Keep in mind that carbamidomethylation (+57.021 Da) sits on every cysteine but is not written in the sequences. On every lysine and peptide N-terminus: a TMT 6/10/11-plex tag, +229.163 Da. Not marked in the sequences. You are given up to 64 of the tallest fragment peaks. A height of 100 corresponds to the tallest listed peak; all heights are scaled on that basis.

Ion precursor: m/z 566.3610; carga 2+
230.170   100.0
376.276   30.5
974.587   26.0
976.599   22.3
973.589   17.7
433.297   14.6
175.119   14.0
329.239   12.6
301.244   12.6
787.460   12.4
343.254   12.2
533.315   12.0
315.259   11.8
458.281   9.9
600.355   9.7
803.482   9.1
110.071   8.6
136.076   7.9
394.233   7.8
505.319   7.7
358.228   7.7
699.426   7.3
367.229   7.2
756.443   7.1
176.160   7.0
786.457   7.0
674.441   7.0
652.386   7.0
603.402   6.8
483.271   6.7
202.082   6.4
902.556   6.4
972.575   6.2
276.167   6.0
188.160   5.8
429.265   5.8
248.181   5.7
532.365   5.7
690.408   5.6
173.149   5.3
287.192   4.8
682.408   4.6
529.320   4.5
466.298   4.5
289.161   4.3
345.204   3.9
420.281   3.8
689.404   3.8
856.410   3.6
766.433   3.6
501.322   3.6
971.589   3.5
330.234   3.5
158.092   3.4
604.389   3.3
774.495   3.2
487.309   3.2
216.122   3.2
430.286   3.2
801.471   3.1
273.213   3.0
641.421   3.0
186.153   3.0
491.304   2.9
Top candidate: VEAAVGK (0.99)
Chemical formula: C45[13C]8H92N10[15N]2O14 | Calculated monoisotopic mass: 1130.7065 Da | Error: +0.8 ppm | Share of listed intensity explained: 44% | Backbone bonds with an ion: 6 of 6 | Source protein: Glutathione S-transferase theta-1 (Gstt1, Q01579) | Location: 198-204 | Taxon: Rattus norvegicus | Neutral mass: 1130.707 Da | Order taken from the database: none
Identified fragments: 230.170 is tag ion | 301.244 is a(1) | 329.239 is b(1) | 376.276 is y(1) | 430.286 is a(2) | 433.297 is y(2) | 458.281 is b(2) | 501.322 is a(3) | 529.320 is b(3) | 532.365 is y(3) | 600.355 is b(4) | 603.402 is y(4) | 674.441 is y(5) | 699.426 is b(5) | 756.443 is b(6) | 786.457 is y(6)-NH3 | 803.482 is y(6)

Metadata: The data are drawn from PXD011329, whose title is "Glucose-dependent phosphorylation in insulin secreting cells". Material from Rattus norvegicus was analysed. Experimental condition: strain: INS-1E; material: cell lysate; medium: Krebs-Ringer bicarbonate HEPES buffer; multiplexed conditions: high glucose 16.7 mM and low glucose 2.5 mM at 5, 30 and 60 min. The enzyme used for digestion was trypsin. Measured on LTQ Orbitrap Elite.